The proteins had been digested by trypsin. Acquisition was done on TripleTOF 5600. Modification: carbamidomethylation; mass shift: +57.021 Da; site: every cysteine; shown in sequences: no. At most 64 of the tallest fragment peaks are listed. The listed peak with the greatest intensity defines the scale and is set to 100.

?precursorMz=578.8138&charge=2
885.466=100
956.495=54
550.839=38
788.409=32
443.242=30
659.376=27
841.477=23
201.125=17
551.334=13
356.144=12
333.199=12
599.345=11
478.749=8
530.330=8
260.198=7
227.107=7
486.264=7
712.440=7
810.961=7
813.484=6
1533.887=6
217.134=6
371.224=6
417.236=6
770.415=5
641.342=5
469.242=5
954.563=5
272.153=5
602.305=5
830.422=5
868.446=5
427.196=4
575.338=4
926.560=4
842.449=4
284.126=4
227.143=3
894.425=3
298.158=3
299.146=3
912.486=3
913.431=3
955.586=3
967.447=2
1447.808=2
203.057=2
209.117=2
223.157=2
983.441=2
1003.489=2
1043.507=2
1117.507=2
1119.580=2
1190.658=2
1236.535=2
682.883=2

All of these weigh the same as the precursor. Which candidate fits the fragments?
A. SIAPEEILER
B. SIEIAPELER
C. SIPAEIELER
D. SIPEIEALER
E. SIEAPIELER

Option A: SIAPEEILER. Count of matched b and y ions: 8 for A, 4 for B, 5 for C, 3 for D and 4 for E.

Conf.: near certain, 99%
Ions assigned: 201.125 -> b2; 356.144 -> internal-PEE; 443.242 -> y7++; 478.749 -> y8++; 530.330 -> y4; 659.376 -> y5; 770.415 -> y6-H2O; 788.409 -> y6; 868.446 -> y7-NH3; 885.466 -> y7; 956.495 -> y8